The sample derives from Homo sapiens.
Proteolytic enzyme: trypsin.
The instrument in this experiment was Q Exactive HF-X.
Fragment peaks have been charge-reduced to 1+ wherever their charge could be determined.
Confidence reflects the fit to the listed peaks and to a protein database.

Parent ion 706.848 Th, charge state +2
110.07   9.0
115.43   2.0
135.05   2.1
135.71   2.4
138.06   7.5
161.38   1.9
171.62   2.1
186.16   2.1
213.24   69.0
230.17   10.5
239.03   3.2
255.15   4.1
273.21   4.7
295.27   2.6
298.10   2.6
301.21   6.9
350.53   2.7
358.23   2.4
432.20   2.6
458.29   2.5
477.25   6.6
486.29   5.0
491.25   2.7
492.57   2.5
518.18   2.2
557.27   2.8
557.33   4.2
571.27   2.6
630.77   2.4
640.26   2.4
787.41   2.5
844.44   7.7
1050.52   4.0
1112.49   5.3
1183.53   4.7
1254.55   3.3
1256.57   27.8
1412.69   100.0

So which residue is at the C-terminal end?
Arginine, R.

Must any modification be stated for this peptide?
Yes, it bears a TMT 6/10/11-plex tag on the N-terminus and carbamidomethylation on C9.

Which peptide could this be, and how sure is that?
{"[+229.1629]-AGQATEGHC[+57.0215]PR": "99%"}

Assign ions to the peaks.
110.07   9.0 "immonium H"
115.43   2.0 "?"
135.05   2.1 "?"
135.71   2.4 "?"
138.06   7.5 "?"
161.38   1.9 "?"
171.62   2.1 "?"
186.16   2.1 "?"
213.24   69.0 "?"
230.17   10.5 "cleaved tag"
239.03   3.2 "?"
255.15   4.1 "y2-NH3+"
273.21   4.7 "a1+"
295.27   2.6 "?"
298.10   2.6 "?"
301.21   6.9 "b1+"
350.53   2.7 "?"
358.23   2.4 "b2+"
432.20   2.6 "y3+"
458.29   2.5 "a3+"
477.25   6.6 "?"
486.29   5.0 "b3+"
491.25   2.7 "b8++"
492.57   2.5 "?"
518.18   2.2 "?"
557.27   2.8 "?"
557.33   4.2 "b4+"
571.27   2.6 "b9++"
630.77   2.4 "?"
640.26   2.4 "?"
787.41   2.5 "b6+"
844.44   7.7 "b7+"
1050.52   4.0 "?"
1112.49   5.3 "y10+"
1183.53   4.7 "?"
1254.55   3.3 "?"
1256.57   27.8 "?"
1412.69   100.0 "prec+"

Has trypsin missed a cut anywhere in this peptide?
None.

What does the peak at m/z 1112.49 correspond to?
Peak at m/z 1112.49, assigned y10+: the last 10 residues (GQATEGHCPR), charge 1+.

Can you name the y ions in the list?
y3 and y10.